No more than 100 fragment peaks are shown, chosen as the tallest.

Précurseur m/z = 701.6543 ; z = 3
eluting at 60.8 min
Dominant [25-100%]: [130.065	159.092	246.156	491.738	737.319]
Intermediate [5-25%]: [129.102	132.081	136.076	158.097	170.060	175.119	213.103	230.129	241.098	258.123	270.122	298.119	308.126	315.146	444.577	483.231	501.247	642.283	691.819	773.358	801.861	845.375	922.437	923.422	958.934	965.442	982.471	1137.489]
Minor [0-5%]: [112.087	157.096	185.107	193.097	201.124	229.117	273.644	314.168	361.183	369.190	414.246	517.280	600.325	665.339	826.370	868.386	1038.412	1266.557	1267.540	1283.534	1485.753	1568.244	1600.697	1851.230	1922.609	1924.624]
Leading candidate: WAGVSGYVEGDPAD(-h2o)AERDAR
Match probability: 60%
Alternative assignments: WAGVSGYVEGDPADAE(-h2o)RDAR (20%)
Positional isomers that this scan does not fully resolve.
Ion assignments, assuming the first:
- y1, 175.119
- y2, 246.156
- y3, 361.183
- y4, 517.280
- y9, 982.471
- y9^2, 491.738
- y12^2, 642.283
- y13^2, 691.819
- y14^2, 773.358
- y15^2, 801.861
- y16^2, 845.375
- y18^2, 923.422
- y19^2, 958.934
- b2, 258.123
- b3, 315.146
- b5, 501.247
- y8-NH3, 868.386
- y9-NH3, 965.442
- y11-NH3, 1137.489
- b5-H2O, 483.231
- a2, 230.129
- int GV-CO, 129.102
- int GV, 157.096
- int VE-CO, 201.124
- int VE, 229.117
- int SGY, 308.126
- Imm-R-NH3, 112.087
- Imm-Y, 136.076
- Imm-W, 159.092

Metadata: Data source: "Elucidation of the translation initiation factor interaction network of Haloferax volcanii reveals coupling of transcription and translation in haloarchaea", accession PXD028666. Taxon: Haloferax volcanii. Conditions of this sample: material: cytoplasmic extract, nickel affinity eluate; extract: His6-tag co-affinity isolation, tryptic digest. The protein sample was treated with trypsin for digestion. MS2 spectra: HCD, acquired on LTQ Orbitrap Velos.